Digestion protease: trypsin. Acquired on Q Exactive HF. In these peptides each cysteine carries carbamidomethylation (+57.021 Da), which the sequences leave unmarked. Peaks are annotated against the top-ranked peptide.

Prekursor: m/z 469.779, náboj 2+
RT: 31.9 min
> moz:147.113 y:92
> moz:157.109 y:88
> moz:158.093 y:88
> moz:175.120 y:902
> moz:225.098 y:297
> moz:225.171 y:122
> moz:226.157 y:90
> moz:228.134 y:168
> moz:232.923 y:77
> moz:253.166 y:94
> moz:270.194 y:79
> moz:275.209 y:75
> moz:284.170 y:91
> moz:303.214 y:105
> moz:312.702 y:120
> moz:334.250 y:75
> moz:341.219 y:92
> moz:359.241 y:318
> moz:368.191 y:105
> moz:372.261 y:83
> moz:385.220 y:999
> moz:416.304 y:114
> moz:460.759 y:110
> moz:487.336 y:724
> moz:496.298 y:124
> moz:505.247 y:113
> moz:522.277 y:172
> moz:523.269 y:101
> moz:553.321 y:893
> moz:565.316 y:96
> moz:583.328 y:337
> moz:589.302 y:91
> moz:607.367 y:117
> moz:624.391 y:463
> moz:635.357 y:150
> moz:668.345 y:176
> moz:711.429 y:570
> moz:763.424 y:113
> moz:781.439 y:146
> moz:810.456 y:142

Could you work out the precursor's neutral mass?
The expression (m/z − 1.00728) × 2 evaluates to 937.543 Da.

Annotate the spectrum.
- 147.113: y1 +K
- 303.214: y2 +R
- 416.304: y3 +L
- 487.336: y4 +A
- 624.391: y5 +H
- 312.702: y5++
- 711.429: y6 +S
- 228.134: b3 +GGL
- 523.269: b6 +SHA
- 607.367: y5-NH3
- 505.247: b6-H2O

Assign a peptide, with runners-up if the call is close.
GGLSHALRK, probability 99%

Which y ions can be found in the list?
y1, y2, y3, y4, y5 and y6.

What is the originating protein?
TBC1 domain family member 15 (TBC1D15, Q8TC07), residues 345 to 353.